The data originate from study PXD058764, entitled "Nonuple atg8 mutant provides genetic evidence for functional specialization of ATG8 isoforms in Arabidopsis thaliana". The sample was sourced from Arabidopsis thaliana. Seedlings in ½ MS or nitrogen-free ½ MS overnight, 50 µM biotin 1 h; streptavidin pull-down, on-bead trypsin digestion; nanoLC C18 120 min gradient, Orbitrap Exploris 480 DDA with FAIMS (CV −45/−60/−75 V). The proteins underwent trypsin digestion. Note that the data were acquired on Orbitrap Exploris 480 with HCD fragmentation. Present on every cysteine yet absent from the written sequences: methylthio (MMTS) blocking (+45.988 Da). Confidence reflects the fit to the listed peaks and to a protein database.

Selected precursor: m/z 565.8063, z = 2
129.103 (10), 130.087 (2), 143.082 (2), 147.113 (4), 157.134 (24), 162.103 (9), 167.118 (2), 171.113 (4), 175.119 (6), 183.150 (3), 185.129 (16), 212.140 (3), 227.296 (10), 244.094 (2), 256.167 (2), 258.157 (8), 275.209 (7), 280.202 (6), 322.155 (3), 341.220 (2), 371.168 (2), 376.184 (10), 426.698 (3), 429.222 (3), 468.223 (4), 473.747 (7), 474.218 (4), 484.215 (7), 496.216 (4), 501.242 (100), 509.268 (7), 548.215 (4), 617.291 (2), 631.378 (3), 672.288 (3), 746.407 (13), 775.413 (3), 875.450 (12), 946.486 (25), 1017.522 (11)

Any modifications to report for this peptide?
The answer is no.

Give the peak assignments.
y1 +K (147.113), y2 +K (275.209), y5 +ENI (631.378), y6 +D (746.407), y7 +E (875.450), y8 +A (946.486), y8^2 (473.747), y9 +A (1017.522), y9^2 (509.268), b2 +LA (185.129), b3 +A (256.167), y1-H2O (129.103), y1-NH3 (130.087), y7-H2O^2 (429.222), b2-H2O (167.118), a2 (157.134)

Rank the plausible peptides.
- LAAEDENIKK | 99%

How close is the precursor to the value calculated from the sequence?
That is an error of +0.1 ppm, since the calculated m/z is 565.8062.

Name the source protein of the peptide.
Neurofilament protein-like protein (At3g05900, F4J9K9), residues 551 to 560; it is shared, with other genes numbering 2.

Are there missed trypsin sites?
1 altogether: after K9.